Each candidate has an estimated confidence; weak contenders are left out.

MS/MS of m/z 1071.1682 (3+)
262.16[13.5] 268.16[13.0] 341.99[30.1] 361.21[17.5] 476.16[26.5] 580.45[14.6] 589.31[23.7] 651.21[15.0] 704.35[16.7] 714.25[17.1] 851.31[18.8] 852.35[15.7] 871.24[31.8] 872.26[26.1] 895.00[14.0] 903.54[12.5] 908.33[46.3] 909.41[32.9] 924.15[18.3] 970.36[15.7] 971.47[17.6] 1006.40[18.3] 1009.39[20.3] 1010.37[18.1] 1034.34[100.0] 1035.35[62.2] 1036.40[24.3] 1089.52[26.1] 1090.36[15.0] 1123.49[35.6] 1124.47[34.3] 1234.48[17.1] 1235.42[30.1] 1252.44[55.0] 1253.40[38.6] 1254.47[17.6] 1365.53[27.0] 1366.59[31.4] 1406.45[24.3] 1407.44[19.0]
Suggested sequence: RM(+15.99)YLAGYYPTSSPEDVIENTGFDIDVSR [firm]
Modified residues: oxidation on M2
Elemental formula: C141H211N35O49S
Bond coverage: 14 of 27
Protein match: Glutaconate CoA-transferase subunit B (gctB, D6GTN2)
Protein positions: 206-233
Residues the ladder does not order: R1-A5, G6-Y7, P9-S12, P13-V16, F22-D23, S27-R28
Matched peaks: 262.16 y2; 361.21 y3; 476.16 y4; 589.31 y5; 651.21 b5; 851.31 y7; 871.24 b7; 903.54 y16++; 908.33 y8; 909.41 y8 M+1; 924.15 b16++; 971.47 b17-H2O++; 1006.40 a8; 1009.39 y9; 1034.34 b8; 1035.35 b8 M+1; 1089.52 y20++; 1123.49 y10; 1234.48 y11-H2O; 1235.42 y11-NH3; 1252.44 y11; 1253.40 y11 M+1; 1365.53 y12; 1406.45 b12; 1407.44 b12 M+1

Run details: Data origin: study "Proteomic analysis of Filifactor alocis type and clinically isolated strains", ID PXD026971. Source species: Filifactor alocis. Plate-grown cells (FAA, anaerobic, 3 days) suspended in PBS, digested with PreOmics iST kit; nano-LC C18 (EASY-Spray) 110 min gradient, Orbitrap Fusion DDA, HCD ion trap MS/MS; pooled reference sample for Progenesis label-free quantification. Recorded for this sample: material: cells; medium: fastidious anaerobe agar; time: 3 days; extract: tryptic digest (PreOmics iST). Cleaved with trypsin. Instrument and fragmentation method: Orbitrap Fusion, HCD. MS2 resolution: low (0.5 m/z tolerance).